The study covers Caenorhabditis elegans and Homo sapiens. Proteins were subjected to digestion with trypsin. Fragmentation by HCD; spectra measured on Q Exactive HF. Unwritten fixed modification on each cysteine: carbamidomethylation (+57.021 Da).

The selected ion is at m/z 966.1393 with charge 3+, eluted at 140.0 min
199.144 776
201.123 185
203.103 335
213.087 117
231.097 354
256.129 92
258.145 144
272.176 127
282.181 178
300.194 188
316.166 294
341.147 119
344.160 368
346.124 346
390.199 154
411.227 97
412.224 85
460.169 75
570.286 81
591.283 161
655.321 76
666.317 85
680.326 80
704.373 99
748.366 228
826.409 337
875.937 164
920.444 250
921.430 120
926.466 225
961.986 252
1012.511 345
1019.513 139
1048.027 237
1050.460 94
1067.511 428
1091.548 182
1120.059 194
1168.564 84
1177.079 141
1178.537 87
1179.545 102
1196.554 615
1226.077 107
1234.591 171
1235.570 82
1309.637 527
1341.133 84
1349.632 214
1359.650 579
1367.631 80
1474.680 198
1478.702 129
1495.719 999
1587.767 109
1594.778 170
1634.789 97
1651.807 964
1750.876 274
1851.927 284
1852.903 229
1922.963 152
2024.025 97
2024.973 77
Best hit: VVTEDNGSATATVGVWIETGSRFENEK
Assignment confidence: 99%
Modifications: none
Molecular formula: C124H194N34O46
Monoisotopic mass: 2895.3886 Da
Mass error: +2.6 ppm
Matched intensity: 77%
Cleavages seen: 19 of 26
Protein: Cytochrome b-c1 complex subunit 1, mitochondrial (ucr-1, P98080)
Protein positions: 49-75
Species: Caenorhabditis elegans
Order not fixed by the main ion series: T19-R22, F23-E24, N25-K27
Annotated peaks: y12 = 1495.719, y14 = 1651.807, b2 = 199.144, y10 = 1196.554, y11 = 1309.637, y9 = 1067.511, int TE = 231.097, int TED = 346.124, y18^2 = 1012.511, y14^2 = 826.409, int TE-28 = 203.103, y16 = 1851.927, y15 = 1750.876, y17^2 = 961.986, y19^2 = 1048.027, y12^2 = 748.366, y16^2 = 926.466, y25^2 = 1349.632, y21^2 = 1120.059, b3 = 300.194, int VT = 201.123, y20^2 = 1091.548, b3-18 = 282.181, y23^2 = 1234.591, y13 = 1594.778, y15^2 = 875.937, y3 = 390.199, y17 = 1922.963, y2-18 = 258.145, y22^2 = 1177.079, y12-17 = 1478.702, int TE-18 = 213.087, b16 = 1587.767, y23-17^2 = 1226.077, y10-18+i = 1179.545, y14-17 = 1634.789, y18 = 2024.025, b4-18 = 411.227, y10-18 = 1178.537, y5 = 666.317, y25-17^2 = 1341.133, y22-17^2 = 1168.564, y11^2 = 655.321, int TEDN = 460.169